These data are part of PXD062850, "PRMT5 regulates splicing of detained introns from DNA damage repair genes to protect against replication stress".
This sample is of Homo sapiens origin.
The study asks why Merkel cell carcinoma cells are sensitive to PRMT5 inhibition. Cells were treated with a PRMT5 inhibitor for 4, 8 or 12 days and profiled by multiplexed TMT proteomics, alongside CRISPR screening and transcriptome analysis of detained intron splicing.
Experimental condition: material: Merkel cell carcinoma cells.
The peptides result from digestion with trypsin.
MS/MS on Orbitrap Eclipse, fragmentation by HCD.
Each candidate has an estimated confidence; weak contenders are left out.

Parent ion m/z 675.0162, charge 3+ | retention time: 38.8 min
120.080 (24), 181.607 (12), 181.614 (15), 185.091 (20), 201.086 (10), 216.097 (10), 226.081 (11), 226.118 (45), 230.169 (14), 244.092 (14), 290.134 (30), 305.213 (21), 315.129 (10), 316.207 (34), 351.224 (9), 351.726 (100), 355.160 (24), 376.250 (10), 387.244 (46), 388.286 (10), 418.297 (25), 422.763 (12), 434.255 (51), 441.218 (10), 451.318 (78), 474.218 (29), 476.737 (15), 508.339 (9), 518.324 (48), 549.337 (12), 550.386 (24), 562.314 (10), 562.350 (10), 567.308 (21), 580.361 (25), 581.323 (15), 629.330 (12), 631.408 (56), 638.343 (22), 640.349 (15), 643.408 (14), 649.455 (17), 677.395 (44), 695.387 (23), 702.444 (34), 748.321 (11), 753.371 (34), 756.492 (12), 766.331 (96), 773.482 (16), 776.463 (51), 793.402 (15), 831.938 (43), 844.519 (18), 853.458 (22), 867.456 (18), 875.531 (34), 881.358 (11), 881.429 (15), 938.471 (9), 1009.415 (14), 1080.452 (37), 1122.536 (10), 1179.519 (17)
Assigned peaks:
290.134 → y3
881.358 → y10
1009.415 → y11
1080.452 → y12
1179.519 → y13
376.250 → b1
518.324 → b3
631.408 → b4
702.444 → b5
773.482 → b6
844.519 → b7
305.213 → cleaved tag
Possible sequences:
* [TMTpro]-AAALAAAVAQDPAASGAPSS with a sodium ion in place of a proton (+21.982 Da); the site is not settled [fairly high]
Species: Homo sapiens
Observed mass: 2022.027 Da